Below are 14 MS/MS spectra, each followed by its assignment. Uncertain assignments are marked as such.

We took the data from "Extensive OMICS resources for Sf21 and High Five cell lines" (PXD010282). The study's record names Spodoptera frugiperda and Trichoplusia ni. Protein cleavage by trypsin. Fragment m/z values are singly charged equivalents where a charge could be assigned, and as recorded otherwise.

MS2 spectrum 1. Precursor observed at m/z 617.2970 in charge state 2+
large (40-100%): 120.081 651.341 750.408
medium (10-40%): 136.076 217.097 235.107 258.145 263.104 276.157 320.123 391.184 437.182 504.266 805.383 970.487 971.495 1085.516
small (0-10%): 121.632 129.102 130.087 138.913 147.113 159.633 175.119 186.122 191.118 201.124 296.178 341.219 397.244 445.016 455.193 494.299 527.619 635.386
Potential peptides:
1) FDGYVFLDEK as its M+1 isotope (confidence 99%)
PTMs: none
Identified fragments: {"120.081": "F immonium", "750.408": "y6", "651.341": "y5", "320.123": "b3", "1085.516": "y9", "235.107": "a2", "971.495": "y8 isotope", "263.104": "b2", "970.487": "y8", "136.076": "Y immonium", "504.266": "y4", "276.157": "y2", "258.145": "y2-H2O", "391.184": "y3", "129.102": "y1-H2O", "147.113": "y1", "130.087": "y1-NH3"}

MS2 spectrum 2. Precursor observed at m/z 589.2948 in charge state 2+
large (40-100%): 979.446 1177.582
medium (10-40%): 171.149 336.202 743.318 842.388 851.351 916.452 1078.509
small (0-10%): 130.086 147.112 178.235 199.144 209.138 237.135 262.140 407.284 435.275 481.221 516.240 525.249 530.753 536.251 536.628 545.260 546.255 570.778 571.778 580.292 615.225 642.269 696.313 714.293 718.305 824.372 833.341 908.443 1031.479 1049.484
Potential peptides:
1) VVHVTAATDDK with a sodium ion in place of a proton (+21.982 Da) (unlocalised) (confidence 90%)
Identified fragments: {"979.446": "y9", "1177.582": "precursor", "842.388": "y8", "743.318": "y7", "336.202": "b3", "916.452": "b9", "1078.509": "y10", "171.149": "a2", "262.140": "y2", "237.135": "int(VH)", "209.138": "int(VH-CO)", "1031.479": "b10", "481.221": "y9-H2O++", "147.112": "y1", "580.292": "precursor-H2O++", "199.144": "b2", "824.372": "y8-H2O", "642.269": "y6", "435.275": "b4", "530.753": "y10-H2O++", "516.240": "b10++", "130.086": "y1-NH3"}

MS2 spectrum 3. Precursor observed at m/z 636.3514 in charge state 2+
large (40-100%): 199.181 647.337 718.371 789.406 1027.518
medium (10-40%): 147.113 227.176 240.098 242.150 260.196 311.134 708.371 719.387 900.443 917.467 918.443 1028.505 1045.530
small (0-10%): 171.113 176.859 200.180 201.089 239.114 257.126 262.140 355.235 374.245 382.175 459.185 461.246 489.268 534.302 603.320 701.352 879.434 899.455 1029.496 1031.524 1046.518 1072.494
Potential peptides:
1) LIQQAAGTN(+0.98)NLK (confidence 70%)
2) LIQQAAGTNN(+0.98)LK (confidence 25%)
Localization is not certain.
Identified fragments for the first candidate: {"789.406": "y8", "199.181": "a2", "718.371": "y7", "1027.518": "y10-H2O", "647.337": "y6", "900.443": "y9-NH3", "260.196": "y2", "242.150": "int(IQ)", "1045.530": "y10", "147.113": "y1", "1028.505": "y10-NH3", "227.176": "b2", "917.467": "y9", "257.126": "int(QQ)", "489.268": "y4", "355.235": "b3", "899.455": "y9-H2O", "701.352": "y7-NH3", "374.245": "y3"}

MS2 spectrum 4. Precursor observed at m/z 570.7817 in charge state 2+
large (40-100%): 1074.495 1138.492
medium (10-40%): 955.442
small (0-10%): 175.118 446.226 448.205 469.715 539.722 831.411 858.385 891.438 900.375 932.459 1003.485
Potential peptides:
1) LAPNM(+15.99)GVHER as its M+1 isotope (confidence 60%)
Identified fragments: {"955.442": "y8", "175.118": "y1", "858.385": "y7", "469.715": "y8-NH3++", "891.438": "y8-CH4SO"}

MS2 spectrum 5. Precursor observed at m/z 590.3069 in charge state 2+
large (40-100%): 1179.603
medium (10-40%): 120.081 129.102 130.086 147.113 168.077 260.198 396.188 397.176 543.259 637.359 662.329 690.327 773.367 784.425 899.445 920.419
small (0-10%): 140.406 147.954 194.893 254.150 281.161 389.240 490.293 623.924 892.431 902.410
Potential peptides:
1) QGID(-18.01)FFTELK (confidence 30%)
Identified fragments: {"1179.603": "precursor", "920.419": "b8", "396.188": "b4", "147.113": "y1", "773.367": "b7-H2O", "260.198": "y2", "690.327": "b6", "168.077": "b2-H2O", "543.259": "b5", "784.425": "y6", "637.359": "y5", "120.081": "F immonium", "130.086": "y1-NH3", "129.102": "y1-H2O", "662.329": "a6", "902.410": "b8-H2O", "490.293": "y4", "281.161": "b3-H2O", "389.240": "y3"}

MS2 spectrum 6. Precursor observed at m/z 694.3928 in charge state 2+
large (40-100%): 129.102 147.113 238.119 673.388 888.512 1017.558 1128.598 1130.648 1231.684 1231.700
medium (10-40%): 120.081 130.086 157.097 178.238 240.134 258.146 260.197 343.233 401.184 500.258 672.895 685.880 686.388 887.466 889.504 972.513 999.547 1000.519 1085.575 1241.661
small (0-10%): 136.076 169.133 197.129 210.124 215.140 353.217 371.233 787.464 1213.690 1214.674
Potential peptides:
1) (+43.01)-ITLETLREEIK (confidence 80%)
Identified fragments: {"1017.558": "y8", "1128.598": "b9", "129.102": "a1", "1130.648": "y9", "888.512": "y7", "147.113": "y1", "1231.684": "y10", "343.233": "a3", "258.146": "b2", "1241.661": "b10", "260.197": "y2", "157.097": "b1", "240.134": "b2-H2O", "999.547": "b8", "686.388": "precursor-NH3++ isotope", "685.880": "precursor-NH3++", "130.086": "y1-NH3", "1000.519": "y8-NH3", "215.140": "int(TL)", "353.217": "b3-H2O", "371.233": "b3", "1214.674": "y10-NH3", "197.129": "int(TL-H2O)", "1213.690": "y10-H2O", "787.464": "y6"}

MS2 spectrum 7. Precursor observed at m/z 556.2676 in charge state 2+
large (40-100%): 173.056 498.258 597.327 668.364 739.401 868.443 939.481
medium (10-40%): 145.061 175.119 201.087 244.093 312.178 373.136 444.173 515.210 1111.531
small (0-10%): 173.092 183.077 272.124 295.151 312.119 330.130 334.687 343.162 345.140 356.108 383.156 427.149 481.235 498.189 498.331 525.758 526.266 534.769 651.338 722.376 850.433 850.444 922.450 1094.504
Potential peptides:
1) (+43.01)-EAEAAVWHR (confidence 90%)
PTMs: carbamylation on the N-terminus
Error: -0.0 ppm
Protein: Pyruvate kinase (LOC113500423, A0A7E5W8P4)
Protein positions: 389-397
Identified fragments: {"739.401": "y6", "668.364": "y5", "939.481": "y8", "498.258": "y3", "868.443": "y7", "173.056": "b1", "597.327": "y4", "244.093": "b2", "373.136": "b3", "444.173": "b4", "201.087": "int(AE)", "1111.531": "precursor", "175.119": "y1", "312.178": "y2", "145.061": "a1", "515.210": "b5", "850.433": "y7-H2O", "272.124": "int(AEA)", "173.092": "int(AE-CO)", "183.077": "int(AE-H2O)", "295.151": "y2-NH3", "481.235": "y3-NH3", "334.687": "y5++", "922.450": "y8-NH3", "722.376": "y6-NH3", "651.338": "y5-NH3", "345.140": "a3", "343.162": "int(AEAA)"}

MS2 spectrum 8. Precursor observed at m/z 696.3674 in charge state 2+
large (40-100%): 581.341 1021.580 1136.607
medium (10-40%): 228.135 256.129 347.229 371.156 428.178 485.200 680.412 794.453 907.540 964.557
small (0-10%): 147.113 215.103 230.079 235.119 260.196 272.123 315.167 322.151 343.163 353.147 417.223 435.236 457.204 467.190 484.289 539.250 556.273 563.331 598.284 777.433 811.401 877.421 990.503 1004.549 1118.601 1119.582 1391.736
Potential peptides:
1) (+27.99)-GAVDGGLNVPHSIK (confidence 90%)
PTMs: formylation on the N-terminus
Error: -0.2 ppm
Identified fragments: {"581.341": "y5", "1136.607": "y11", "1021.580": "y10", "256.129": "b3", "485.200": "b6", "794.453": "y7", "228.135": "a3", "964.557": "y9", "428.178": "b5", "347.229": "y3", "680.412": "y6", "907.540": "y8", "371.156": "b4", "235.119": "int(PH)", "563.331": "y5-H2O", "598.284": "b7", "215.103": "int(VD)", "147.113": "y1", "1391.736": "precursor", "1119.582": "y11-NH3", "484.289": "y4", "811.401": "b9", "1118.601": "y11-H2O", "230.079": "int(DGG)", "322.151": "int(PHS)", "435.236": "int(PHSI)", "457.204": "a6", "1004.549": "y10-NH3", "777.433": "y7-NH3", "343.163": "a4", "467.190": "b6-H2O", "260.196": "y2", "353.147": "b4-H2O", "272.123": "int(VDG)"}

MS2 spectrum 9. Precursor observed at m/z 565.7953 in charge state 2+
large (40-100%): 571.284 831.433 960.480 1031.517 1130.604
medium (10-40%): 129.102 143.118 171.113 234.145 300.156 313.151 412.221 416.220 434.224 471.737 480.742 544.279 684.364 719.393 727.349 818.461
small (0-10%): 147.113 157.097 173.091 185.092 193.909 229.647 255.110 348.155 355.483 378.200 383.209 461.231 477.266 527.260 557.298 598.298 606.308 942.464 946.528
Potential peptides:
1) VAEFLHEASK (confidence 99%)
PTMs: none
Error: -0.6 ppm
Protein: BUD13 homolog (LOC113505112, A0A7E5WS50)
Protein positions: 495-504
Identified fragments: {"1031.517": "y9", "960.480": "y8", "831.433": "y7", "571.284": "y5", "171.113": "b2", "684.364": "y6", "143.118": "a2", "471.737": "y8-H2O++", "300.156": "b3", "234.145": "y2", "434.224": "y4", "416.220": "y7++", "480.742": "y8++", "129.102": "y1-H2O", "147.113": "y1", "942.464": "y8-H2O", "348.155": "int(AEF)", "527.260": "int(EFLH)"}

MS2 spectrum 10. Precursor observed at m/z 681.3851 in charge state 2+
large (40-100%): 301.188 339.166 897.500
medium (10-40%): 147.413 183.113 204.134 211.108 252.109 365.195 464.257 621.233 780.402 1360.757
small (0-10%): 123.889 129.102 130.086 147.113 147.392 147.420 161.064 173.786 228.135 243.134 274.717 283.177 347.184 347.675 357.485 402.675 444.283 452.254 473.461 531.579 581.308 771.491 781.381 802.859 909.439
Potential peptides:
1) HNLVPASPTPVTK as its M+1 isotope (confidence 85%)
PTMs: none
Protein: Uncharacterized protein LOC113509034 isoform X3 (LOC113509034, A0A7E5X655)
Protein positions: 467-479
Identified fragments: {"897.500": "y9", "464.257": "b4", "1360.757": "precursor", "365.195": "b3", "252.109": "b2", "147.113": "y1", "444.283": "y4", "129.102": "y1-H2O", "347.184": "b3-H2O", "130.086": "y1-NH3"}

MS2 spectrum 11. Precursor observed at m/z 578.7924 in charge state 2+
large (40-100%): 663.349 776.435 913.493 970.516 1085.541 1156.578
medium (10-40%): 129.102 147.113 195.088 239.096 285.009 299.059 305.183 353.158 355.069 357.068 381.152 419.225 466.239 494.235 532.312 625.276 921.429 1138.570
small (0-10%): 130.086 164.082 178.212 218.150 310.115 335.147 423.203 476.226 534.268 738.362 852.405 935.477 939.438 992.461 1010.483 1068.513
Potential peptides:
1) AN(+0.98)GHLMLNSAK (confidence 98%)
PTMs: deamidation on N2
Error: -0.3 ppm
Identified fragments: {"1156.578": "precursor", "1085.541": "y10", "776.435": "y7", "663.349": "y6", "913.493": "y8", "970.516": "y9", "381.152": "b4", "147.113": "y1", "494.235": "b5", "532.312": "y5", "129.102": "y1-H2O", "419.225": "y4", "921.429": "b9-H2O", "353.158": "a4", "305.183": "y3", "195.088": "int(GH)", "625.276": "b6", "466.239": "a5", "310.115": "int(N(+0.98)GH)", "130.086": "y1-NH3", "218.150": "y2", "1068.513": "y10-NH3", "939.438": "b9", "738.362": "b7", "423.203": "int(N(+0.98)GHL)", "534.268": "y10-H2O++", "852.405": "b8", "992.461": "b10-H2O", "1010.483": "b10", "476.226": "b5-H2O"}

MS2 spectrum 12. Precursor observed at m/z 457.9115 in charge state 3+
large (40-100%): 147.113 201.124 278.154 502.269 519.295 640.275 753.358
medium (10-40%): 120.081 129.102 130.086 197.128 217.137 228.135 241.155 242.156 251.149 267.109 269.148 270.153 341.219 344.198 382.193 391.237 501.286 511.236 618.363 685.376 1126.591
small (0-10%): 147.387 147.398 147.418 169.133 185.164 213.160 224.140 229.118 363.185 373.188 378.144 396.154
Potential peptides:
1) MIHEELVQLMK as its M+1 isotope (confidence 99%)
PTMs: none
Identified fragments: {"640.275": "b5", "502.269": "y4-NH3", "147.113": "y1", "519.295": "y4", "753.358": "b6", "278.154": "y2", "129.102": "y1-H2O", "228.135": "int(VQ)", "130.086": "y1-NH3", "391.237": "y3", "618.363": "y5", "511.236": "b4", "217.137": "a2", "1126.591": "y9", "267.109": "int(HE)", "501.286": "y4-H2O", "382.193": "b3", "341.219": "int(LVQ)", "251.149": "int(IH)", "213.160": "int(LV)", "373.188": "int(QLM)", "185.164": "int(LV-CO)"}

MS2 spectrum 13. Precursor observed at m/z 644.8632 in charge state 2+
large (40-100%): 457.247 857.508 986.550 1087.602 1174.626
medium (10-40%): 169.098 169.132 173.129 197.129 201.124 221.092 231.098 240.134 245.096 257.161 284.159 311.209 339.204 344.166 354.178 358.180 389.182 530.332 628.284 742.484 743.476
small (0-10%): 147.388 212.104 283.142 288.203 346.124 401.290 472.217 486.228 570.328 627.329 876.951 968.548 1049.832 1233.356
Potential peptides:
1) LSTEDVLEILR as its M+1 isotope (confidence 99%)
PTMs: none
Protein: ATPase WRNIP1-like (LOC113493283, A0A7E5VFC6)
Protein positions: 257-267
Identified fragments: {"857.508": "y7", "1087.602": "y9", "986.550": "y8", "1174.626": "y10", "742.484": "y6", "530.332": "y4", "201.124": "b2", "173.129": "a2", "231.098": "int(TE)", "284.159": "b3-H2O", "288.203": "y2", "346.124": "int(TED)", "401.290": "y3", "968.548": "y8-H2O"}

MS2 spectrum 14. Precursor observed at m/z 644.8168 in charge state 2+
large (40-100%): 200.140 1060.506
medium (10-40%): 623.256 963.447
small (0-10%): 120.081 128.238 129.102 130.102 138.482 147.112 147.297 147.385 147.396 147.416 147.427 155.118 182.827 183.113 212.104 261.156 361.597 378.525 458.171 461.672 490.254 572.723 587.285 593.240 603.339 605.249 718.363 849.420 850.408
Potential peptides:
1) NLPNMDIDLDK as its M+1 isotope (confidence 99%)
PTMs: none
Protein: receptor protein-tyrosine kinase (LOC113494971, A0A7E5VM97)
Protein positions: 311-321
Identified fragments: {"1060.506": "y9", "200.140": "a2", "963.447": "y8", "490.254": "y4", "458.171": "int(PNMD)", "129.102": "y1-H2O", "212.104": "int(PN)", "587.285": "y10++", "718.363": "y6", "603.339": "y5", "147.112": "y1"}